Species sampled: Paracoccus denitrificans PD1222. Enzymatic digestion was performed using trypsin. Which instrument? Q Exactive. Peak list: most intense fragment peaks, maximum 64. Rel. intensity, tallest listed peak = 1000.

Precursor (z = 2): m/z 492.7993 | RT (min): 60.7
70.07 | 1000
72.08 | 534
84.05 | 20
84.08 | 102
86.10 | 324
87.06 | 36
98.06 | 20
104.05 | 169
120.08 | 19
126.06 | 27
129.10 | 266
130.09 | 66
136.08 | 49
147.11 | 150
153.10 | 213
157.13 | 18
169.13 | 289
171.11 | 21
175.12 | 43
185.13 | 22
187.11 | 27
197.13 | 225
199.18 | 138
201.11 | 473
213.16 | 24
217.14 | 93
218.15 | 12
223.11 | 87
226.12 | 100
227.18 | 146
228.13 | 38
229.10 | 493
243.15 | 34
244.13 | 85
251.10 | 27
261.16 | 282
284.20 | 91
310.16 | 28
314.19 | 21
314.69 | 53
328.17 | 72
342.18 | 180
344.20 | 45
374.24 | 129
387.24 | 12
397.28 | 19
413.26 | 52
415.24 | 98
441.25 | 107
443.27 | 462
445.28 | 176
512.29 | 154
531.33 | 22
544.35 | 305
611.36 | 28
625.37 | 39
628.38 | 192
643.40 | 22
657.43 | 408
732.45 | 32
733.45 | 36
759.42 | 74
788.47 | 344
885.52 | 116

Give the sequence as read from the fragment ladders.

Since the precursor at m/z 492.7993 has charge 2+, its neutral mass is 983.584 Da.

Stepping through the y ions from the C-terminus, beginning from water plus a proton (19.018):
y1 147.11: +128.09 = K
y2 261.16: +114.05 = N
y3 374.24: +113.08 = L/I
y4 445.28: +71.04 = A
y5 544.35: +99.07 = V
y6 657.43: +113.08 = L/I
y7 788.47: +131.04 = M
y8 885.52: +97.05 = P
Last y ion to MH+: 99.07 = V

b ladder (N-terminus first), start = proton (1.007):
b2 197.13: +196.12 = a gap that could be P + V
b3 328.17: +131.04 = M
b4 441.25: +113.08 = L/I
b6 611.36: +170.11 = a gap that could be A + V, or G + L/I
Interval from the last b ion to the full peptide (MH+ less H2O): 355.22 = a gap (residues unknown)

We match the spectrum to VPMIVAINK, calculated mass 983.584 Da. Caveat: nothing in these steps tells L from I.

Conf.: very high
Fragment assignments:
imm. P 70.07
imm. V 72.08
imm. K-17 84.08
imm. L/I 86.10
imm. N 87.06
imm. M 104.05
y1-18 129.10
y1-17 130.09
y1 147.11
internal-AI-28 157.13
a2 169.13
internal-VA 171.11
internal-AI 185.13
b2 197.13
internal-PM-28 201.11
internal-IV 213.16
internal-IN 228.13
internal-PM 229.10
y2-18 243.15
y2-17 244.13
y2 261.16
internal-IVA 284.20
b3-18 310.16
b3 328.17
internal-PMI 342.18
internal-MIV 344.20
y3 374.24
internal-IVAI 397.28
internal-MIVA 415.24
b4 441.25
y8^2 443.27
y4 445.28
internal-PMIVA 512.29
y5 544.35
b6 611.36
internal-PMIVAI 625.37
y6 657.43
y7 788.47
y8 885.52